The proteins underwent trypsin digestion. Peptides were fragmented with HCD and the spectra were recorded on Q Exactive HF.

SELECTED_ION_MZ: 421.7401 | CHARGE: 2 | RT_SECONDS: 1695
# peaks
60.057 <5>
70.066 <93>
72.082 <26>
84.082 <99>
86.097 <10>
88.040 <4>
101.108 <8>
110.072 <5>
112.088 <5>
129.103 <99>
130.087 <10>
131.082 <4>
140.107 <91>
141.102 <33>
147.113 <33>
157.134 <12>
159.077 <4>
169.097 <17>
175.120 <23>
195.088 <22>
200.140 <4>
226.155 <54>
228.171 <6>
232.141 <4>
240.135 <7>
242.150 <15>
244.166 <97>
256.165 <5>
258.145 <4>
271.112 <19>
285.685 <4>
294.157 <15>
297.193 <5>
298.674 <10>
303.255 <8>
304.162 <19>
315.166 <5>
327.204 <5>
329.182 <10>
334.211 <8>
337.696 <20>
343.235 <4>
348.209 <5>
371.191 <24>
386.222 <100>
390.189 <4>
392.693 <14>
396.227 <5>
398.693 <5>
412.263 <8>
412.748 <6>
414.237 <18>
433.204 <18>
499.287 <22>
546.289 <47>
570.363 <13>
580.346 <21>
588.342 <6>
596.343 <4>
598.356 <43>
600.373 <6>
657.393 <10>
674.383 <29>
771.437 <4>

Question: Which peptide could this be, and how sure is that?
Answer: APKLEER (confident)

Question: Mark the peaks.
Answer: imm. P (70.07), imm. K-NH3 (84.08), imm. L/I (86.10), imm. K (101.11), imm. R-NH3 (112.09), a2 (141.10), b2 (169.10), y1 (175.12), b3 (297.19), y2 (304.16), y5-NH3 2+ (329.18), y5 2+ (337.70), y6 2+ (386.22), y3 (433.20), y4 (546.29), y5 (674.38), y6 (771.44)

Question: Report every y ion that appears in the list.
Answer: y1, y2, y3, y4, y5 and y6.

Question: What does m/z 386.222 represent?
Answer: m/z 386.222 represents y6 2+, namely the last 6 residues (PKLEER), charge 2+.